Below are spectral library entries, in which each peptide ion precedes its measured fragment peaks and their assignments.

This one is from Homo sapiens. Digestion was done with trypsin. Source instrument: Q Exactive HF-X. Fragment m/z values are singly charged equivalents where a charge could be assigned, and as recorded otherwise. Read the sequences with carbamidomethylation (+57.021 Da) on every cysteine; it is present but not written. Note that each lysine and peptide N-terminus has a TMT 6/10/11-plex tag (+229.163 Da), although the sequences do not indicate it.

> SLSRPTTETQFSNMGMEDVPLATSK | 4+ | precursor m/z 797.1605
102.06	7	immonium E
104.05	23	immonium M
110.07	20	?
113.07	8	?
120.08	25	immonium F
136.08	18	?
161.07	8	MG-CO internal
175.12	9	?
183.15	48	PL-CO internal
189.07	13	MG internal
211.14	30	PL internal
230.17	70	cleaved tag
245.08	7	ED internal
282.18	14	PLA internal
376.12	7	MED internal
376.28	55	y1
447.31	26	?
463.31	35	y2
546.38	14	?
564.36	49	y3
617.38	10	y4-H2O
635.39	53	y4
675.43	11	?
716.47	6	?
748.48	17	y5
758.47	8	?
815.54	10	?
827.52	11	y6-H2O
845.53	91	y6
918.51	7	?
919.58	7	?
928.63	12	?
947.58	21	?
1019.56	8	?
1032.67	19	?
1060.66	38	?
1101.61	13	b8
1179.73	12	?
1202.66	11	b9
1207.73	40	?
1238.79	7	?
1302.72	12	a10
1330.72	53	b10
1342.80	6	?
1370.79	15	?
1449.79	13	a11
1471.84	7	?
1477.79	31	b11
1536.82	6	a12
1546.81	16	b12-H2O
1564.82	36	b12
1585.88	6	?
1650.87	13	a13
1660.85	27	b13-H2O
1678.86	100	b13
1781.91	8	a14
1809.91	30	b14
1847.01	8	?
1849.90	23	b15-NH3
1866.93	62	b15
1997.97	7	b16
2225.02	12	b18-NH3
2242.04	49	b18
2389.38	12	?
Estimated confidence: 99%